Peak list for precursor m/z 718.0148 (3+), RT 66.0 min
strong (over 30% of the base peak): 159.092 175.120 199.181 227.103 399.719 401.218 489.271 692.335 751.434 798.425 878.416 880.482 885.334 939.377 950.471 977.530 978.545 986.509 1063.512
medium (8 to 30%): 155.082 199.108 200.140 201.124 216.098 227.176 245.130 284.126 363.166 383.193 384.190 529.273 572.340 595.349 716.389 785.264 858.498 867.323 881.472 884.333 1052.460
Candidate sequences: {"TNFLQSPAMVNAWYQPER": "fairly high, 90%"}
Calculated mass: 2151.0208 Da; Precursor mass error: +0.8 ppm; Backbone bonds with an ion: 8 of 17; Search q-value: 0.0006
Matched peaks: 175.120 = y1, 401.218 = y3, 529.273 = y4, 692.335 = y5, 878.416 = y6, 1063.512 = y8, 216.098 = b2, 363.166 = b3, 384.190 = y3-17, 159.092 = Imm-W

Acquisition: Digestion of the proteins employed trypsin. Fragmentation used: HCD.